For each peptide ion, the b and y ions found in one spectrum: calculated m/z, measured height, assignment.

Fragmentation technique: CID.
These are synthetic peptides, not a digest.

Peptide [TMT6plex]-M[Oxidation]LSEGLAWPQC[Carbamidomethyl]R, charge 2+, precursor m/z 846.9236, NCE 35
-----
560.2609[1.000] = y4,
746.3403[0.500] = y5,
817.3774[0.500] = y6,
947.5070[0.500] = b7,
987.4829[0.750] = y8,
1133.5863[0.500] = b8,
1203.5575[0.250] = y10,
1316.6416[0.250] = y11
-----

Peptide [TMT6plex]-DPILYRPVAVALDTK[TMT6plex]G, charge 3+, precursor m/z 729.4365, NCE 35
-----
345.1971[0.200] = b1,
433.2972[0.020] = y2,
494.2949[0.100] = b6 2+,
534.3448[0.320] = y3,
555.3340[0.020] = b3,
592.3555[0.010] = b8 2+,
627.8740[0.020] = b9 2+,
649.3718[0.060] = y4,
668.4180[0.070] = b4,
677.4082[0.060] = b10 2+,
678.4141[0.030] = y11 2+,
712.9268[0.050] = b11 2+,
759.9457[0.020] = y12 2+,
762.4559[0.040] = y5,
769.4688[0.050] = b12 2+,
816.4877[0.030] = y13 2+,
826.9823[0.550] = b13 2+,
831.4814[0.040] = b5,
833.4930[0.080] = y6,
877.5061[0.010] = b14 2+,
921.5562[1.000] = y15 2+,
932.5614[0.030] = y7,
1003.5985[0.020] = y8,
1199.7197[0.090] = y10
-----

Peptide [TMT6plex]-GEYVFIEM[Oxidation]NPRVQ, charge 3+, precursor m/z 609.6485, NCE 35
-----
246.1448[0.090] = y2,
307.1745[0.010] = y5 2+,
380.6922[0.070] = y6 2+,
402.2459[0.160] = y3,
416.2343[0.020] = b2,
445.2134[0.190] = y7 2+,
499.2987[0.850] = y4,
501.7555[0.410] = y8 2+,
575.2897[0.510] = y9 2+,
579.2976[0.120] = b3,
613.3416[0.030] = y5,
624.8239[0.040] = y10 2+,
678.3660[0.780] = b4,
706.3556[0.030] = y11 2+,
760.3770[0.970] = y6,
770.8768[0.040] = y12 2+,
791.4003[0.670] = b11 2+,
825.4344[1.000] = b5,
840.9345[0.930] = b12 2+,
889.4196[0.370] = y7,
938.5185[0.470] = b6,
1002.5037[0.080] = y8,
1067.5610[0.110] = b7,
1149.5721[0.020] = y9,
1214.5964[0.020] = b8
-----

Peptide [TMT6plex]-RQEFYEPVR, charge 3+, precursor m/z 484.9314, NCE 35
-----
175.1190[0.150] = y1,
193.6393[0.020] = b1 2+,
257.6686[0.050] = b2 2+,
322.1899[0.240] = b3 2+,
371.2401[0.400] = y3,
386.2713[0.030] = b1,
395.7241[0.080] = b4 2+,
470.2322[0.020] = y7 2+,
477.2558[0.090] = b5 2+,
500.2827[0.090] = y4,
534.2615[0.010] = y8 2+,
541.7770[1.000] = b6 2+,
590.3034[0.320] = b7 2+,
639.8376[0.320] = b8 2+,
663.3461[0.170] = y5,
790.4409[0.010] = b4,
810.4145[0.100] = y6,
939.4570[0.010] = y7,
953.5042[0.010] = b5,
1082.5469[0.020] = b6
-----

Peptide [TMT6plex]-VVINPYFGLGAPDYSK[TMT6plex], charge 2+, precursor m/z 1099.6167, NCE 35
-----
329.2386[0.140] = b1,
376.2757[0.080] = y1,
428.3070[0.410] = b2,
463.3078[0.090] = y2,
540.3004[0.040] = y8 2+,
541.3911[0.390] = b3,
626.3711[0.690] = y3,
655.4340[0.820] = b4,
741.3980[0.030] = y4,
752.4868[0.070] = b5,
772.4033[0.020] = y12 2+,
838.4508[1.000] = y5,
909.4879[0.180] = y6,
915.5501[0.230] = b6,
966.5094[0.620] = y7,
1062.6185[0.330] = b7,
1079.5934[0.100] = y8,
1119.6400[0.200] = b8,
1136.6149[0.570] = y9,
1232.7241[0.330] = b9,
1283.6833[0.300] = y10,
1289.7455[0.210] = b10,
1360.7826[0.480] = b11,
1446.7467[0.100] = y11,
1543.7994[0.890] = y12,
1572.8623[0.230] = b13,
1657.8423[0.360] = y13,
1735.9257[0.030] = b14,
1770.9264[0.150] = y14,
1822.9578[0.020] = b15,
1869.9949[0.100] = y15
-----

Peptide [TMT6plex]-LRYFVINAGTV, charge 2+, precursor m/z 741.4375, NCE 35
-----
343.2543[0.030] = b1,
454.7814[0.040] = b5 2+,
499.3554[0.030] = b2,
511.3234[0.100] = b6 2+,
568.3449[0.560] = b7 2+,
574.3195[0.020] = y6,
603.8635[0.440] = b8 2+,
632.3742[0.670] = b9 2+,
662.4187[0.030] = b3,
682.8980[1.000] = b10 2+,
809.4871[0.050] = b4,
908.5555[0.150] = b5,
1021.6396[0.230] = b6,
1135.6825[0.130] = b7,
1139.6207[0.020] = y10,
1206.7196[0.070] = b8,
1263.7411[0.090] = b9
-----

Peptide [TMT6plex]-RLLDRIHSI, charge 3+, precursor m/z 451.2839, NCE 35
-----
193.6393[0.111] = b1 2+,
219.1339[0.167] = y2,
356.1928[0.056] = y3,
364.2368[1.000] = b4 2+,
386.2713[0.111] = b1,
469.2769[0.056] = y4,
498.8294[0.056] = b6 2+,
567.3589[0.389] = b7 2+,
610.8749[0.389] = b8 2+,
612.4395[0.222] = b3,
625.3780[0.333] = y5,
727.4664[0.056] = b4
-----

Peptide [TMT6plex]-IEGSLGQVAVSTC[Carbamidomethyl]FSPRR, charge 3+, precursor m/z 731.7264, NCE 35
-----
214.6400[0.010] = y3 2+,
258.1561[0.030] = y4 2+,
331.2201[0.030] = y2,
343.2543[0.250] = b1,
411.7056[0.100] = y6 2+,
428.2728[0.080] = y3,
462.2294[0.070] = y7 2+,
472.2969[0.200] = b2,
505.7455[0.130] = y8 2+,
515.3049[0.050] = y4,
529.3184[0.100] = b3,
555.2797[0.080] = y9 2+,
590.7982[0.110] = y10 2+,
616.3503[0.340] = b4,
640.3324[0.100] = y11 2+,
662.3733[0.070] = y5,
704.3617[0.130] = y12 2+,
786.4559[0.140] = b6,
789.4145[0.080] = y14 2+,
822.4039[0.060] = y6,
832.9305[0.080] = y15 2+,
861.4412[0.510] = y16 2+,
914.5145[0.560] = b7,
923.4516[0.120] = y7,
925.9625[0.840] = y17 2+,
1010.0302[0.380] = b17 2+,
1010.4836[1.000] = y8,
1013.5829[0.190] = b8,
1084.6200[0.220] = b9,
1109.5520[0.060] = y9,
1180.5891[0.040] = y10,
1183.6884[0.120] = b10,
1270.7205[0.040] = b11,
1765.8992[0.020] = b15
-----

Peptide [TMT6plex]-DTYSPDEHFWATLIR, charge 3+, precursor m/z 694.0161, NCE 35
-----
288.2030[0.030] = y2,
345.1971[0.030] = b1,
401.2871[0.050] = y3,
446.2448[0.040] = b2,
453.7634[0.010] = y7 2+,
502.3347[0.190] = y4,
522.2929[0.220] = y8 2+,
573.3719[0.600] = y5,
586.8142[0.380] = y9 2+,
587.7643[0.690] = b8 2+,
609.3082[0.100] = b3,
644.3276[0.010] = y10 2+,
661.2985[0.710] = b9 2+,
696.3402[0.040] = b4,
736.3701[0.050] = y12 2+,
754.3382[0.130] = b10 2+,
759.4512[1.000] = y6,
789.8568[0.180] = b11 2+,
817.9017[0.020] = y13 2+,
840.3806[0.030] = b12 2+,
868.4255[0.050] = y14 2+,
896.9226[0.060] = b13 2+,
906.5196[0.830] = y7,
908.4199[0.890] = b6,
953.4647[0.080] = b14 2+,
1037.4625[0.460] = b7,
1043.5785[0.060] = y8,
1174.5214[0.030] = b8,
1287.6481[0.020] = y10
-----

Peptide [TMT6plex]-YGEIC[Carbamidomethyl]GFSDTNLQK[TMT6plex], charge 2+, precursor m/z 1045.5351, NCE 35
-----
376.2757[0.083] = y1,
504.3343[0.028] = y2,
579.2976[0.111] = b3,
619.8326[0.056] = y9 2+,
692.3817[0.056] = b4,
756.3899[1.000] = y11 2+,
832.5090[0.222] = y5,
852.4123[0.056] = b5,
909.4338[0.056] = b6,
947.5359[0.028] = y6,
1034.5680[0.083] = y7,
1056.5022[0.056] = b7,
1143.5342[0.028] = b8,
1238.6578[0.083] = y9,
1258.5612[0.222] = b9,
1398.6885[0.083] = y10,
1511.7726[0.056] = y11,
1586.7358[0.028] = b12,
1697.8365[0.056] = y13,
1714.7944[0.056] = b13
-----

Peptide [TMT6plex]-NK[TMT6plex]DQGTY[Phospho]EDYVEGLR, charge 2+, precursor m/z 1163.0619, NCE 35
-----
345.2245[0.060] = y3,
474.2671[0.050] = y4,
573.3355[0.030] = y5,
673.3313[0.020] = b7 2+,
691.2872[0.020] = y11 2+,
701.4710[0.060] = b2,
736.3988[0.640] = y6,
737.8526[0.150] = b8 2+,
755.3165[0.020] = y12 2+,
795.3661[0.020] = b9 2+,
816.4980[1.000] = b3,
851.4258[0.080] = y7,
876.8978[0.010] = b10 2+,
926.4319[0.020] = b11 2+,
944.5566[0.160] = b4,
980.4683[0.020] = y8,
990.9532[0.070] = b12 2+,
1001.5780[0.050] = b5,
1019.4640[0.040] = b13 2+,
1076.0060[0.090] = b14 2+,
1102.6257[0.030] = b6,
1223.4980[0.030] = y9,
1324.5457[0.020] = y10,
1381.5671[0.090] = y11,
1474.6980[0.130] = b8,
1509.6257[0.100] = y12,
1589.7249[0.340] = b9,
1624.6527[0.050] = y13,
1752.7882[0.010] = b10,
1851.8567[0.030] = b11,
1980.8992[0.080] = b12,
1981.9105[0.040] = y14
-----

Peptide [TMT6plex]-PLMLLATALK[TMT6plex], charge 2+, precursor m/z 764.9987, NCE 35
-----
376.2757[0.582] = y1,
423.2865[0.023] = y6 2+,
440.3070[0.116] = b2,
479.8286[0.023] = y7 2+,
489.3598[0.279] = y2,
545.3488[0.070] = y8 2+,
560.3969[0.116] = y3,
571.3475[0.372] = b3,
601.8908[0.163] = y9 2+,
661.4446[0.256] = y4,
684.4316[0.558] = b4,
732.4817[1.000] = y5,
797.5156[0.326] = b5,
845.5658[0.349] = y6,
868.5527[0.209] = b6,
958.6498[0.186] = y7,
969.6005[0.093] = b7,
1040.6376[0.093] = b8,
1089.6903[0.116] = y8,
1153.7217[0.186] = b9,
1202.7744[0.023] = y9
-----